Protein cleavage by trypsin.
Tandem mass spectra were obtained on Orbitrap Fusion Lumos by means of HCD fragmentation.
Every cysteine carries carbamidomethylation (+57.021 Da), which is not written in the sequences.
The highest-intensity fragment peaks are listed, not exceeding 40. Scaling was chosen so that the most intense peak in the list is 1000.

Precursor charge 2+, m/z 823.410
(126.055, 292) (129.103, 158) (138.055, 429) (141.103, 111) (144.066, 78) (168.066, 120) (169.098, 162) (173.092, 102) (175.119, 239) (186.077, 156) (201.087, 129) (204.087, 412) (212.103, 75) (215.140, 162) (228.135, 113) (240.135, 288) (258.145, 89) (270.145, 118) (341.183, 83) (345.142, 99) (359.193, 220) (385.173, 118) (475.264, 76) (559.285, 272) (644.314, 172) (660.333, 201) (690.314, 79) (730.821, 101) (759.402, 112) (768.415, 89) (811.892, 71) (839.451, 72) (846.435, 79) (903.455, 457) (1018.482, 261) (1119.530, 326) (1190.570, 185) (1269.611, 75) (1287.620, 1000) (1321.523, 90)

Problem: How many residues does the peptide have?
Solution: 17 residues.

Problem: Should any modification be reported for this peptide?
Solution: None.

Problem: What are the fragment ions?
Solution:
  141.103 int(PA-CO)
  169.098 int(PA)
  173.092 int(AT)
  175.119 y1
  215.140 int(IT)
  240.135 b3-H2O
  258.145 b3
  270.145 int(TPA)
  341.183 b4-H2O
  345.142 int(ATDG)
  359.193 b4
  385.173 int(PATD)
  559.285 y5
  644.314 y13^2
  660.333 y6
  759.402 y7
  846.435 y8
  903.455 y9
  1018.482 y10
  1119.530 y11
  1190.570 y12
  1269.611 y13-H2O
  1287.620 y13

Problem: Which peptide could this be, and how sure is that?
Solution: GSITPATDGSVTPATDR [99%]

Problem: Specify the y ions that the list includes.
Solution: y1, y5, y6, y7, y8, y9, y10, y11, y12 and y13.

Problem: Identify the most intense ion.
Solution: The ion y13 gives the peak at m/z 1287.620; it corresponds to the last 13 residues (PATDGSVTPATDR), charge 1+.

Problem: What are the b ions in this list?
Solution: b3 and b4.

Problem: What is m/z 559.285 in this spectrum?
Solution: The identity of the m/z 559.285 peak is y5: the last 5 residues (PATDR), charge 1+.